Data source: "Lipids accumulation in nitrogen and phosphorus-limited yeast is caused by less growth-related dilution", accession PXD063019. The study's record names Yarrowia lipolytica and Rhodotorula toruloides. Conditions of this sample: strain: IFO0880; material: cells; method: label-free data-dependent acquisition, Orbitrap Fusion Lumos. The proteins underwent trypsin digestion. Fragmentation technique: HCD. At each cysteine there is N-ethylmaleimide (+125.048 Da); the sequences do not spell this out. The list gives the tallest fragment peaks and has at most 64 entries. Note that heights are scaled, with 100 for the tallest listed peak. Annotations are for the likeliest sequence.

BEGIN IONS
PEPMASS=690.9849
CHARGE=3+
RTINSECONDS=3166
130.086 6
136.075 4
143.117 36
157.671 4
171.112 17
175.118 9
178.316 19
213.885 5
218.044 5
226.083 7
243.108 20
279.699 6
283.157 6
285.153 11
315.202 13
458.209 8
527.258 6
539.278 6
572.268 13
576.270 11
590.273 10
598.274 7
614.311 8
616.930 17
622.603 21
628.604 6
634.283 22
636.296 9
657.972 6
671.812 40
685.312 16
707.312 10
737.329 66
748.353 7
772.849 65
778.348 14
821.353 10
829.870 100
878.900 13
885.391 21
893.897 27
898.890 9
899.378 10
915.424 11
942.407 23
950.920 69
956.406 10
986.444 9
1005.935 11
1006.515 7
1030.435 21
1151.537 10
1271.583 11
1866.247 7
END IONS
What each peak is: 143.117: a2 | 171.112: b2 | 175.118: y1 | 243.108: int. NQ | 285.153: b3 | 458.209: y9^2 | 527.258: b5 | 572.268: y11^2 | 576.270: y6 | 634.283: y18^3 | 636.296: y12^2 | 671.812: y13^2 | 685.312: p-17^3 | 707.312: y7 | 737.329: y14^2 | 748.353: b14^2 | 772.849: y15^2 | 778.348: y8 | 821.353: y16-17^2 | 829.870: y16^2 | 885.391: y17-17^2 | 893.897: y17^2 | 915.424: y9 | 942.407: y18-17^2 | 950.920: y18^2 | 1030.435: y10 | 1271.583: y12
Best match: AVNQNAMAQIDHAMSGAGER, probability 0.99
PTMs: none; Calculated monoisotopic mass: 2069.9371 Da; Precursor error: -2.0 ppm; Precursor neutral mass: 2069.933 Da